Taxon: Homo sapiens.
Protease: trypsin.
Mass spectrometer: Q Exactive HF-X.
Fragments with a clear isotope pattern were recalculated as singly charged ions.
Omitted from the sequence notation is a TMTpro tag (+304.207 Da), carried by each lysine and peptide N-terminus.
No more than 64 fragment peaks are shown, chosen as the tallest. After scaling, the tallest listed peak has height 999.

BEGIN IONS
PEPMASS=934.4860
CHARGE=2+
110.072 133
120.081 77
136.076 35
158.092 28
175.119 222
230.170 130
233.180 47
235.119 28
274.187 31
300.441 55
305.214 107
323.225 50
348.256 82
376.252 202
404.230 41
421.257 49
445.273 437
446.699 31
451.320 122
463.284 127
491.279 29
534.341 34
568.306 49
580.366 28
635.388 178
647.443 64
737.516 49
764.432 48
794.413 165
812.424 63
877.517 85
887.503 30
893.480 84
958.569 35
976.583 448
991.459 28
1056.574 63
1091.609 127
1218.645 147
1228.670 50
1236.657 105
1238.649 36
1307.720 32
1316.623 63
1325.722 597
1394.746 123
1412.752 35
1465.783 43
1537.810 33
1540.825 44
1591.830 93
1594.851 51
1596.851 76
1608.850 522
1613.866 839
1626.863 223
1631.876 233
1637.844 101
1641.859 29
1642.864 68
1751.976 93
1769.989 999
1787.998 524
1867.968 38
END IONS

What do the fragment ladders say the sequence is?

A neutral mass of 1866.957 Da follows from the precursor at m/z 934.4860 with charge 2+.

y series read C-terminus first; origin at water plus a proton (19.018):
y1 175.119: +156.101 = R
y2 274.187: +99.068 = V
y3 421.257: +147.070 = F
y4 534.341: +113.084 = L/I
y5 635.388: +101.047 = T
y6 764.432: +129.044 = E
y7 877.517: +113.085 = L/I
y8 976.583: +99.066 = V
y9 1091.609: +115.026 = D
y10 1228.670: +137.061 = H
y11 1325.722: +97.052 = P
Final y -> MH+: 542.24 = an unassigned stretch

b ladder from the N-terminus, baseline proton = 1.007:
b1 376.252: +375.245 = A with the terminal +304.21
b? 991.459: +615.207 = an unassigned stretch

Given the precursor mass, the b ion at 376.252 and the y ion at 1325.722 break bonds that are 167.00 apart: S(+79.97)

AS[Phospho]PHDVLETIFVR matches; calculated mass 1866.957 Da. The ladders do not distinguish L from I.

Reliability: 99%
Fragment annotation: {"1325.722": "y11", "976.583": "y8", "445.273": "b2-H3PO4", "175.119": "y1", "376.252": "b1", "635.388": "y5", "794.413": "b5-H3PO4", "110.072": "H immonium", "1091.609": "y9", "1394.746": "y12-H3PO4", "305.214": "whole tag", "1236.657": "b9-H3PO4", "877.517": "y7", "893.480": "b6-H3PO4", "348.256": "a1", "120.081": "F immonium", "1316.623": "b9-H2O", "1228.670": "y10", "421.257": "y3", "568.306": "b8-H3PO4²⁺", "764.432": "y6", "404.230": "y3-NH3", "1867.968": "precursor", "958.569": "y8-H2O", "534.341": "y4", "1307.720": "y11-H2O", "274.187": "y2", "991.459": "b6", "235.119": "int(PH)", "158.092": "y1-NH3"}